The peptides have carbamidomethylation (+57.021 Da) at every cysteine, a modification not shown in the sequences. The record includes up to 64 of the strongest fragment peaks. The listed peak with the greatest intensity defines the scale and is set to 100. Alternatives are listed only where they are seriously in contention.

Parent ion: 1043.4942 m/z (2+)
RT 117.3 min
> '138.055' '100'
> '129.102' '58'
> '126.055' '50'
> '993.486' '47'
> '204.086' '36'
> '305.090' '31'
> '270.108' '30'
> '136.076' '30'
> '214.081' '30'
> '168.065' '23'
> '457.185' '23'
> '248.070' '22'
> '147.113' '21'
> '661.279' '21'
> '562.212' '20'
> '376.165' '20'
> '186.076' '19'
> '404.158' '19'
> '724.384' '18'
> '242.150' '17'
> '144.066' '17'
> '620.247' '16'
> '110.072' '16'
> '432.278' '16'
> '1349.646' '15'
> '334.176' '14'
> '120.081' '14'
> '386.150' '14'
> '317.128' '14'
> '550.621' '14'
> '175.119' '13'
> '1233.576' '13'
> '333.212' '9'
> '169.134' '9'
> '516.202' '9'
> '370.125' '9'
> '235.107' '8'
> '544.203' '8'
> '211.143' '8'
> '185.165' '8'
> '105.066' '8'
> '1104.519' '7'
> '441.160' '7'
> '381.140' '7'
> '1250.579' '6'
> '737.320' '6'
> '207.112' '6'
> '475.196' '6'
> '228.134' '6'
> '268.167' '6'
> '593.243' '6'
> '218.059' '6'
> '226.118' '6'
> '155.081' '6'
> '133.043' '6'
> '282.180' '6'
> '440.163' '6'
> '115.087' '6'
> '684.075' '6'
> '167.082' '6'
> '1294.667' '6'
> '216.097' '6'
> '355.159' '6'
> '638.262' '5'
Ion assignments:
mz,ion
129.10,y1-H2O
993.49,y9
305.09,b3
270.11,int. PGD
136.08,Imm-Y
457.19,b5-H2O
248.07,b2
147.11,y1
661.28,int. PGDYEV
562.21,int. PGDYE
376.17,a4
404.16,b4
724.38,y6
620.25,b6-H2O
432.28,y4
1349.65,y12
334.18,int. VAY
386.15,b4-H2O
317.13,int. CGV
333.21,y3
1104.52,y10-H2O
1250.58,y11
737.32,b7
475.20,b5
228.13,int. GVA
133.04,Imm-C(cam)
355.16,int. QEP
638.26,b6
Candidates:
- SCGVAYVVQEPGDYEVSVK [0.99]
Modifications: only the fixed ones; Monoisotopic mass: 2084.9725 Da; Mass error: +0.7 ppm; Share of listed intensity explained: 50%; Taxon: Homo sapiens; Neutral mass: 2084.974 Da

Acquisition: Species of origin: Homo sapiens. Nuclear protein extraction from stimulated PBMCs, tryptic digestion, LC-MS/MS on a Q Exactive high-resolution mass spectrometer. Recorded for this sample: material: peripheral blood mononuclear cells; treatment: inflammatory stimulation; extract: nuclear proteins; method: Q Exactive LC-MS/MS. How were the ions fragmented? By HCD.